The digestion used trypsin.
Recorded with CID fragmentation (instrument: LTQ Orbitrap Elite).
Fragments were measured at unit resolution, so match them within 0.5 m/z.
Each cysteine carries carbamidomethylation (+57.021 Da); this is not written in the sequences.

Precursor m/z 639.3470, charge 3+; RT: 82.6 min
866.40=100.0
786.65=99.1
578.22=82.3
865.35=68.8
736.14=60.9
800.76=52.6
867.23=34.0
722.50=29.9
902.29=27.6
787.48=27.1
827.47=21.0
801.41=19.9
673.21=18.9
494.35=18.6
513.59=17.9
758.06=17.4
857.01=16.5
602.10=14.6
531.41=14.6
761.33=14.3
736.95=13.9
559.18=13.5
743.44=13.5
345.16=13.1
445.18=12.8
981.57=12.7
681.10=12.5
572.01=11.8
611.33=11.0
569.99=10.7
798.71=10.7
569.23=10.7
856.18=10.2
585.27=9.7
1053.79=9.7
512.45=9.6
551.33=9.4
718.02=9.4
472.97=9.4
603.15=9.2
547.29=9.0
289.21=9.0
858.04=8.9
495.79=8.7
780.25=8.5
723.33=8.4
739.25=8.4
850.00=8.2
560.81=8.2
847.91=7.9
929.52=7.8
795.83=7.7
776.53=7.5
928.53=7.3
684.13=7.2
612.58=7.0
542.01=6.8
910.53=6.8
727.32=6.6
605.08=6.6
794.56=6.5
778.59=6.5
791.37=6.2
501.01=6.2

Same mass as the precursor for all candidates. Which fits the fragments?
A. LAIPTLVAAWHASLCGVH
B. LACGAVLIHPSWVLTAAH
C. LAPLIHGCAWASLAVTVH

The answer is B, LACGAVLIHPSWVLTAAH.

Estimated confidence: confident
Assigned peaks: b3 (345.16); y5-H2O (494.35); y5 (512.45); y16 3+ (578.22); y6 (611.33); y12 2+ (673.21); y13 2+ (722.50); y14 2+ (758.06); y15 2+ (786.65); y16 2+ (866.40); y17 2+ (902.29); y9 (981.57)